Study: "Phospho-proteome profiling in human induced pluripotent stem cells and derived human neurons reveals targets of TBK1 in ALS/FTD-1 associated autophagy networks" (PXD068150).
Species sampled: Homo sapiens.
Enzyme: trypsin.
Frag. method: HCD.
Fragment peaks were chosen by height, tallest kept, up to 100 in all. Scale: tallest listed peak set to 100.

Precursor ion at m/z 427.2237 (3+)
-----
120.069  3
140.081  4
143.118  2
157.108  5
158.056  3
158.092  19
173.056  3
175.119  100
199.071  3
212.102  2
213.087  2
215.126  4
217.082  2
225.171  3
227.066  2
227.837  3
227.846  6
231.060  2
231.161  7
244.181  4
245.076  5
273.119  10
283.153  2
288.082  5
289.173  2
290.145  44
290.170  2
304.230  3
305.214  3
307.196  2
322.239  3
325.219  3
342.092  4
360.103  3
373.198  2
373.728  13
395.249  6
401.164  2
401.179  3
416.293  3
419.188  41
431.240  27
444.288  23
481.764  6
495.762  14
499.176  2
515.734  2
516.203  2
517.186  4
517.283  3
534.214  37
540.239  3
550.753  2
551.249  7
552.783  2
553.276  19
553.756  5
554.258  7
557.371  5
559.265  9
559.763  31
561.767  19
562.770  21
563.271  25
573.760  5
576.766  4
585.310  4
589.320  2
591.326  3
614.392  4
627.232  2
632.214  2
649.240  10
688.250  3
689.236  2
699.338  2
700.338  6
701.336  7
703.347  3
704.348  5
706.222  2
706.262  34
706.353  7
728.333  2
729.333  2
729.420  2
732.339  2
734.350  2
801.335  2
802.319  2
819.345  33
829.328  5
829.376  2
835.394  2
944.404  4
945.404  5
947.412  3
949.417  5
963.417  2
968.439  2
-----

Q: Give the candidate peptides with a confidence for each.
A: [+304.2071]-RLGDDEDR
Certainty: firm
Alternative assignments: -

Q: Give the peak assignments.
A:
y(1): 175.119
y(2): 290.145
y(3): 419.188
y(4): 534.214
y(6): 706.262
y(7): 819.345
b(5) 2+: 431.240
y(1)-NH3: 158.092
b(7) 2+: 553.276
b(6) 2+: 495.762
b(4) 2+: 373.728
y(5): 649.240
y(2)-NH3: 273.119
b(1) 2+: 231.161
int DE: 245.076
b(2)-NH3: 557.371
int GDD: 288.082
y(1)-H2O: 157.108
b(3)-NH3: 614.392
y(4)-NH3: 517.186
int DDE-H2O: 342.092
whole tag: 305.214
int GD: 173.056
y(6)-H2O: 688.250
int DDE: 360.103
y(3)-H2O: 401.179
y(4)-H2O: 516.203
int DE-H2O: 227.066
y(7)-NH3: 802.319
int DD: 231.060
y(5)-NH3: 632.214
b(4)-NH3: 729.420
y(6)-NH3: 689.236
y(7)-H2O: 801.335
int DE-CO: 217.082
int LGDD: 401.164

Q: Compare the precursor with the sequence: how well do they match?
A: Compared with the calculated m/z (427.2236), the error amounts to +0.3 ppm.

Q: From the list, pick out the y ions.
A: y1, y2, y3, y4, y5, y6 and y7.

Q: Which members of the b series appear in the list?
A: b1, b4, b5, b6 and b7.